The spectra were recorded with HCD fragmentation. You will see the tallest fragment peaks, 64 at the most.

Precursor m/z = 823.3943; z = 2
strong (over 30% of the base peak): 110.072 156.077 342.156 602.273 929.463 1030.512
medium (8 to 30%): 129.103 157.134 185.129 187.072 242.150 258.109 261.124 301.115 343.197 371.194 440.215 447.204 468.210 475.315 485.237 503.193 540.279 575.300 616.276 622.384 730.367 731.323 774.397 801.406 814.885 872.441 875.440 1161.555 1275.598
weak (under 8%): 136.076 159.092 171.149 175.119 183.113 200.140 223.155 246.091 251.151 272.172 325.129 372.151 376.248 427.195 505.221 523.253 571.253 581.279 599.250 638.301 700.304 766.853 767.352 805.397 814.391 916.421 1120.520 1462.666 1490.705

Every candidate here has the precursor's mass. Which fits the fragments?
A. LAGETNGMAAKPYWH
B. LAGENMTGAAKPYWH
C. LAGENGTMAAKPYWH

B, LAGENMTGAAKPYWH. Matched ions (b and y): 16 for A, 21 for B and 19 for C.

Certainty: 99%
Interpreted peaks:
immonium H	110.07
immonium Y	136.08
y1	156.08
a2	157.13
immonium W	159.09
b2	185.13
internal-GE	187.07
internal-AK	200.14
b3	242.15
internal-NM	246.09
internal-AGE	258.11
internal-PY	261.12
internal-GEN	301.12
y2	342.16
a4	343.20
b4	371.19
internal-AGEN	372.15
internal-PYW	447.20
b5-NH3	468.21
b5	485.24
y3	505.22
internal-KPYW	575.30
y10^2	581.28
b6-NH3	599.25
y4	602.27
b6	616.28
y11^2	638.30
b7-NH3	700.30
y5	730.37
y14^2	766.85
y14^2 13C	767.35
y6	801.41
precursor-H2O^2	814.39
precursor-NH3^2	814.89
y7	872.44
b10	916.42
y8	929.46
y9	1030.51
y10	1161.56
y11	1275.60
b14	1490.71